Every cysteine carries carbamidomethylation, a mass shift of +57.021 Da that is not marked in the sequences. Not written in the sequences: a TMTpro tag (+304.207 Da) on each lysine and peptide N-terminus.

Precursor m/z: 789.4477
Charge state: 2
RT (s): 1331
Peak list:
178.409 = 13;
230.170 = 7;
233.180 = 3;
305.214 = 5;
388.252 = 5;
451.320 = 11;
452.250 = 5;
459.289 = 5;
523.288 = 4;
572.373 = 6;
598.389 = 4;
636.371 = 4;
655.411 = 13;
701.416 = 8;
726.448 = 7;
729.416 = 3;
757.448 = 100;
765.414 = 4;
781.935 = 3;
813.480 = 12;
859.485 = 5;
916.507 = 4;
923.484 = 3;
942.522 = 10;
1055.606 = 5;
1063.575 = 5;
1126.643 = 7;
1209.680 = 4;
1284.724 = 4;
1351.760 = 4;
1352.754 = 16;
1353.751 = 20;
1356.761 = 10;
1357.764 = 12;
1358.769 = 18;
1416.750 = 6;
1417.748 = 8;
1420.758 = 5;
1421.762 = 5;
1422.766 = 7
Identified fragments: 305.214: cleaved tag, 451.320: y1, 452.250: b1, 459.289: b2-CH4SO, 523.288: b2, 572.373: b3-CH4SO, 598.389: y2, 636.371: b3, 655.411: y3, 701.416: b4-CH4SO, 726.448: y4, 757.448: p-CH4SO(2+), 765.414: b4, 813.480: y5, 859.485: b6-CH4SO, 916.507: b7-CH4SO, 923.484: b6, 942.522: y6, 1055.606: y7, 1063.575: b8-CH4SO, 1126.643: y8
Top hit: M[Oxidation]AIESAGFK
Probability correct: 0.99
Other possibilities: none
Formula: C58[13C]14H118N12[15N]4O20S | Calculated mass: 1576.8780 Da | Precursor error: +1.8 ppm | Share of listed intensity explained: 60% | Bonds covered: 8 of 8 | Source protein: Calpain-1 catalytic subunit (CAPN1, P07384) | Residues: 642-650

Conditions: In terms of species, the sample is from Homo sapiens. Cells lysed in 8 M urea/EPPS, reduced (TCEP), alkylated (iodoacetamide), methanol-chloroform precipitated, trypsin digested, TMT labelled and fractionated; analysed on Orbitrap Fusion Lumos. The peptides result from digestion with trypsin. Spectra were acquired by HCD fragmentation; the instrument was Orbitrap Fusion Lumos.